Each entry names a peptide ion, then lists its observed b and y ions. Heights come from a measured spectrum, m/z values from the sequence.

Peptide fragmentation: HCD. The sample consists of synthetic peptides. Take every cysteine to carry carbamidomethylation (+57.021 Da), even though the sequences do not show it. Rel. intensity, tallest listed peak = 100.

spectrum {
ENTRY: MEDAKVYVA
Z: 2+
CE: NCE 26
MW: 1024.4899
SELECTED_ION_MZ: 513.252
• 936.4495 [31] b8
• 894.4567 [61] y8
• 837.3811 [100] b7
• 765.4141 [98] y7
• 674.3178 [23] b6
• 650.3872 [16] y6
• 579.3501 [11] y5
• 575.2494 [8] b5
• 468.7284 [13] b8^2+
• 447.1544 [10] b4
• 419.1942 [25] b7^2+
• 376.1173 [18] b3
• 352.1867 [3] y3
• 261.0904 [88] b2
• 189.1234 [33] y2
}

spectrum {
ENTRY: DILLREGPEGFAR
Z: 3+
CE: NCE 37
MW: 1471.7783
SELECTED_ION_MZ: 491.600
• 862.4053 [10] y8
• 797.4516 [2] b7
• 733.3628 [11] y7
• 679.3830 [1] y12^2+
• 676.3413 [5] y6
• 622.8409 [100] y11^2+
• 614.3220 [6] b11^2+
• 611.3875 [1] b5
• 579.2885 [4] y5
• 566.2989 [38] y10^2+
• 509.7569 [10] y9^2+
• 450.2459 [16] y4
• 399.2294 [1] b7^2+
• 393.2245 [2] y3
• 342.2024 [2] b3
• 338.6743 [1] y6^2+
• 246.1561 [2] y2
• 229.1183 [11] b2
• 175.1190 [14] y1
}

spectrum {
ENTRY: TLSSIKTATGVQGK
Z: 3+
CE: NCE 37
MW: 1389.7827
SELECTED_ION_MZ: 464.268
• 1002.5942 [2] y10
• 889.5101 [35] y9
• 761.4152 [100] y8
• 660.3675 [47] y7
• 589.3304 [57] y6
• 588.8328 [22] y12^2+
• 545.3168 [3] y11^2+
• 501.8008 [3] y10^2+
• 488.2827 [37] y5
• 445.2587 [24] y9^2+
• 431.2613 [10] y4
• 332.1928 [49] y3
• 215.1390 [48] b2
• 204.1343 [63] y2
• 147.1128 [25] y1
}

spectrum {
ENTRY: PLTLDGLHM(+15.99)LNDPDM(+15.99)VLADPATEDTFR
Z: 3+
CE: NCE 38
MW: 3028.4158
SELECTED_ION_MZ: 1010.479
• 1336.6566 [6] b12
• 1334.6587 [2] y12
• 1235.5902 [10] y11
• 1122.5062 [13] y10
• 1051.4691 [10] y9
• 994.5026 [3] b9
• 936.4421 [100] y8
• 847.4672 [6] b8
• 839.3893 [6] y7
• 774.8718 [5] b14^2+
• 768.3522 [8] y6
• 710.4083 [2] b7
• 668.8319 [4] b12^2+
• 667.3046 [6] y5
• 611.3184 [1] b11^2+
• 597.3243 [3] b6
• 540.3028 [7] b5
• 538.2620 [7] y4
• 468.7247 [3] y8^2+
• 424.2372 [8] b8^2+
• 423.2350 [24] y3
• 322.1874 [2] y2
• 312.1918 [13] b3
• 211.1441 [22] b2
• 175.1190 [14] y1
}

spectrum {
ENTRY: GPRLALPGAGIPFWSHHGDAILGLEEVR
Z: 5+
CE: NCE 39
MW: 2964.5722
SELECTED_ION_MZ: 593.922
• 1532.7816 [1] y14
• 1308.6907 [6] y12
• 1171.6317 [9] y11
• 1114.6102 [2] y10
• 1019.5239 [3] b20^2+
• 1003.6047 [13] b11
• 999.5833 [5] y9
• 984.0054 [3] b19^2+
• 981.9947 [5] y17^2+
• 933.4683 [2] y16^2+
• 928.5462 [3] y8
• 890.5207 [60] b10
• 859.9341 [2] y15^2+
• 833.4992 [4] b9
• 815.4622 [31] y7
• 766.8944 [2] y14^2+
• 762.4621 [9] b8
• 723.3784 [3] y13^2+
• 702.3781 [100] y6
• 654.8489 [5] y12^2+
• 645.3566 [18] y5
• 608.3879 [66] b6
• 532.2725 [70] y4
• 502.3060 [2] b11^2+
• 495.3038 [40] b5
• 445.7640 [19] b10^2+
• 424.2667 [7] b4
• 417.2532 [11] b9^2+
• 408.2347 [3] y7^2+
• 403.2299 [33] y3
• 381.7347 [5] b8^2+
• 353.2239 [4] b7^2+
• 323.1819 [5] y5^2+
• 311.1826 [9] b3
• 304.6976 [2] b6^2+
• 274.1874 [60] y2
• 248.1555 [2] b5^2+
• 175.1190 [39] y1
• 155.0815 [18] b2
}

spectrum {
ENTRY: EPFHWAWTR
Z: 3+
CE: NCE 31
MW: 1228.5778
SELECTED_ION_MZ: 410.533
• 856.4213 [2] y6
• 719.3624 [43] y5
• 550.7748 [1] y8^2+
• 533.2831 [33] y4
• 502.2485 [8] y7^2+
• 462.2459 [100] y3
• 428.7143 [28] y6^2+
• 360.1848 [1] y5^2+
• 276.1666 [54] y2
• 231.6266 [2] y3^2+
• 175.1190 [23] y1
}

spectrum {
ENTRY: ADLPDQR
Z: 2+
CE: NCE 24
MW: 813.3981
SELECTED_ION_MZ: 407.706
• 743.3682 [5] y6
• 628.3413 [15] y5
• 515.2573 [100] y4
• 418.2045 [7] y3
• 314.6743 [18] y5^2+
• 303.1775 [35] y2
• 300.1554 [7] b3
• 258.1323 [32] y4^2+
• 187.0713 [13] b2
• 175.1190 [2] y1
}

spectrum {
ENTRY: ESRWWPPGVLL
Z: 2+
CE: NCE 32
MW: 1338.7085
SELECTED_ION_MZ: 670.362
• 1208.6211 [5] b10
• 1095.5370 [100] b9
• 996.4686 [56] b8
• 842.3944 [11] b6
• 745.3416 [86] b5
• 604.8142 [5] b10^2+
• 595.3813 [70] y6
• 559.2623 [16] b4
• 548.2722 [42] b9^2+
• 498.7379 [15] b8^2+
• 498.3286 [15] y5
• 470.2272 [3] b7^2+
• 421.7008 [12] b6^2+
• 373.1830 [13] b3
• 373.1745 [13] b5^2+
• 245.1860 [54] y2
• 132.1019 [11] y1
}

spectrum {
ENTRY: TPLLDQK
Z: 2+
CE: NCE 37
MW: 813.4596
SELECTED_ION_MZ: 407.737
• 713.4192 [19] y6
• 616.3665 [88] y5
• 503.2824 [100] y4
• 390.1983 [79] y3
• 357.2133 [25] y6^2+
• 312.1918 [25] b3
• 275.1714 [98] y2
• 199.1077 [48] b2
• 147.1128 [75] y1
}

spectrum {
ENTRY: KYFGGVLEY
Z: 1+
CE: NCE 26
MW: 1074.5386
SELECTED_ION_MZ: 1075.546
• 947.4509 [11] y8
• 894.4720 [100] b8
• 784.3876 [19] y7
• 765.4294 [70] b7
• 652.3453 [76] b6
• 637.3192 [9] y6
• 553.2769 [9] b5
• 496.2554 [14] b4
• 439.2340 [10] b3
• 424.2078 [4] y3
• 311.1237 [2] y2
• 292.1656 [2] b2
}

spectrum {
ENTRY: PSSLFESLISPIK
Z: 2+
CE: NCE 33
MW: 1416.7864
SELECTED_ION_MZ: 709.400
• 1320.7410 [49] y12
• 1233.7089 [51] y11
• 1146.6769 [24] y10
• 1061.5514 [4] b10
• 1033.5928 [100] y9
• 974.5193 [6] b9
• 886.5244 [66] y8
• 861.4352 [8] b8
• 757.4818 [55] y7
• 748.3512 [7] b7
• 670.4498 [15] y6
• 661.3192 [10] b6
• 557.3657 [26] y5
• 532.2766 [12] b5
• 444.2816 [90] y4
• 385.2082 [34] b4
• 357.2496 [64] y3
• 272.1241 [64] b3
• 260.1969 [9] y2
• 185.0921 [67] b2
• 147.1128 [31] y1
}

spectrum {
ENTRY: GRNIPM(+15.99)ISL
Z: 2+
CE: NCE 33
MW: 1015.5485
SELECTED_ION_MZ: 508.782
• 885.4611 [9] b8
• 798.4291 [29] b7
• 685.3450 [100] b6
• 576.3062 [12] y5
• 538.3096 [4] b5
• 443.2342 [16] b8^2+
• 441.2568 [71] b4
• 399.7182 [7] b7^2+
• 343.1761 [72] b6^2+
• 332.2180 [3] y3
• 328.1728 [20] b3
• 269.6584 [62] b5^2+
• 219.1339 [69] y2
• 214.1299 [4] b2
• 132.1019 [23] y1
}

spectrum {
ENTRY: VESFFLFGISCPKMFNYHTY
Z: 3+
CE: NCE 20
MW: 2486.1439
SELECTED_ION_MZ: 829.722
• 1194.5450 [11] y19^2+
• 1130.0237 [100] y18^2+
• 1086.5077 [35] y17^2+
• 1040.5452 [6] b9
• 1012.9735 [55] y16^2+
• 939.4393 [38] y15^2+
• 882.8973 [56] y14^2+
• 870.4396 [6] b7
• 822.4017 [10] b14^2+
• 809.3630 [46] y13^2+
• 724.3103 [9] y11^2+
• 723.3712 [15] b6
• 680.7943 [11] y10^2+
• 610.2871 [7] b5
• 463.2187 [10] b4
• 420.1878 [8] y3
• 316.1503 [16] b3
• 229.1183 [73] b2
}